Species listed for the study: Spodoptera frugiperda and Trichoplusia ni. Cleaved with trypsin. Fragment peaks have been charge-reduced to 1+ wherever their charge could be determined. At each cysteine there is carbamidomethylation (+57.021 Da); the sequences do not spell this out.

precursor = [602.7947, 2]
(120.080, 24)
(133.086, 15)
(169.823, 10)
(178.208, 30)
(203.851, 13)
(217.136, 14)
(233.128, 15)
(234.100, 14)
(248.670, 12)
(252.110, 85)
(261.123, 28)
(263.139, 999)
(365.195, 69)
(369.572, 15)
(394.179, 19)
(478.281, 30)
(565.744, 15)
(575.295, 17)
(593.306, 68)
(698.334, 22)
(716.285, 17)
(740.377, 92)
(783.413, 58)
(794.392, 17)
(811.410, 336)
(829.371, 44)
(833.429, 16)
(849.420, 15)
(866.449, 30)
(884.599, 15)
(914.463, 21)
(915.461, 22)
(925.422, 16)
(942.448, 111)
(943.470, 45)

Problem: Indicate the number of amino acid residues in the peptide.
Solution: A total of 10 residues.

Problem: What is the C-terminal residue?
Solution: Phenylalanine (F).

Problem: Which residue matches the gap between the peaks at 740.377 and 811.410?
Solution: The two peaks differ by 71.033; this matches alanine (A), residue mass 71.037.

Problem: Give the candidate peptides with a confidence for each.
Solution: HNIIDFAMPF
Reliability: 99%

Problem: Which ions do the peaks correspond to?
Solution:
263.139: y2 +PF
394.179: y3 +M
252.110: b2 +HN
365.195: b3 +I
478.281: b4 +I
593.306: b5 +D
740.377: b6 +F
811.410: b7 +A
942.448: b8 +M
234.100: b2-H2O
575.295: b5-H2O
794.392: b7-NH3
925.422: b8-NH3
783.413: a7
914.463: a8
120.080: imm. F
915.461: a8 iso1